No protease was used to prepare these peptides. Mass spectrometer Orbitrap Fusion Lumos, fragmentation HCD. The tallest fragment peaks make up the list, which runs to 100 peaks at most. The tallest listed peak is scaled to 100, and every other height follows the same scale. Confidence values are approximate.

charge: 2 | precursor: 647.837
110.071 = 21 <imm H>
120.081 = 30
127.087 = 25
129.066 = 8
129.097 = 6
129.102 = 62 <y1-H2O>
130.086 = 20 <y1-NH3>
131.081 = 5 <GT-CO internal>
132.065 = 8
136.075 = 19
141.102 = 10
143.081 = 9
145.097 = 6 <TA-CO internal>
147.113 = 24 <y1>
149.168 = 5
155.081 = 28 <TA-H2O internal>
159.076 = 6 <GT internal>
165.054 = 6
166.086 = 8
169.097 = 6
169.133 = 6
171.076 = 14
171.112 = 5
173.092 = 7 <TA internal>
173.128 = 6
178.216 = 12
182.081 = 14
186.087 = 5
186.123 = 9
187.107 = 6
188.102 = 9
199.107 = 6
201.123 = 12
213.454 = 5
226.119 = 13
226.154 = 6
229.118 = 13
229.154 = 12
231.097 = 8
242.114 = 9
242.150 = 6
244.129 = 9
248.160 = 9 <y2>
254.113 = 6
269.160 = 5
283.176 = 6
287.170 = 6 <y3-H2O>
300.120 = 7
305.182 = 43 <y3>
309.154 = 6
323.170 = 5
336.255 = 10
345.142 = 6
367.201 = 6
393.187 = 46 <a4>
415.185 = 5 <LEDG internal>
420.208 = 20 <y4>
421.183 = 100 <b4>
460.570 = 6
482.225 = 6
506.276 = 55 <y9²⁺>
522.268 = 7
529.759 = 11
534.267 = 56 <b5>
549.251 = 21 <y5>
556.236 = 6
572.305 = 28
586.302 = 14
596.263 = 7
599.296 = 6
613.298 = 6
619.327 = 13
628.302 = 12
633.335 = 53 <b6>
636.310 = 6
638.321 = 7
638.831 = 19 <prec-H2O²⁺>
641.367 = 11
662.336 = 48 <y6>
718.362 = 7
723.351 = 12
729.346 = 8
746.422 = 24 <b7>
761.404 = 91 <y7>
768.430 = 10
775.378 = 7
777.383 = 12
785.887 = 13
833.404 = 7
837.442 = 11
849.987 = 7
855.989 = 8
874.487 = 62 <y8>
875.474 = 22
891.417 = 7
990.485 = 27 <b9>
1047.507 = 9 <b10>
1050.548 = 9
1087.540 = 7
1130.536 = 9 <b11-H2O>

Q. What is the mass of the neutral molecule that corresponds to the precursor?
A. Taking the proton mass 1.00728 off the m/z and then multiplying by 2 gives 1293.659 Da.

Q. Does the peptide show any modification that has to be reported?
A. Yes, this peptide has cyclisation to pyroglutamate on the N-terminus.

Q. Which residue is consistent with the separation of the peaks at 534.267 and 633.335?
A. Gap 99.068: valine (V), residue mass 99.068.

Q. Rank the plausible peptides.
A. [Gln->pyro-Glu]-QTAHIVLEDGTK, very strong

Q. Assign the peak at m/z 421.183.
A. m/z 421.183 is b4: the first 4 residues (QTAH), charge 1+.